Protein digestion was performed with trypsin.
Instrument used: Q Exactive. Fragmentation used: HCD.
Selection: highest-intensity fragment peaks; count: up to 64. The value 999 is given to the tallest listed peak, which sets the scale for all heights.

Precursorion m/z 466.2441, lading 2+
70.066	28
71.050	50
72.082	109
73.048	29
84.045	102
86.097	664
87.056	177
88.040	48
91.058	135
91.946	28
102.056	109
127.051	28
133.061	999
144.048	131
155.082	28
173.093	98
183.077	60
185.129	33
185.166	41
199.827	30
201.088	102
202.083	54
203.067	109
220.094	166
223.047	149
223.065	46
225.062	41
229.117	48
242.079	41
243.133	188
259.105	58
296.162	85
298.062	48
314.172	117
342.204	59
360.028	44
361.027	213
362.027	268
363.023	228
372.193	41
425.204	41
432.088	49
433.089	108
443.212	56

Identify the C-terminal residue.
Asparagine (N)

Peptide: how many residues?
The peptide has 9 residues.

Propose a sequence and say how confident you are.
1) EALEVLGSN: near certain, 99%

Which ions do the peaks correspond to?
Imm-V at 72.082, Imm-E-H2O at 84.045, Imm-L/I at 86.097, Imm-N at 87.056, a1 at 102.056, y1 at 133.061, a2 at 173.093, b2-H2O at 183.077, int. AL at 185.129, b2 at 201.088, y2-H2O at 202.083, y2-NH3 at 203.067, y2 at 220.094, int. EV at 229.117, int. LE at 243.133, y3-H2O at 259.105, b3-H2O at 296.162, b3 at 314.172, int. LEV at 342.204, y4-H2O at 372.193, b4-H2O at 425.204, b4 at 443.212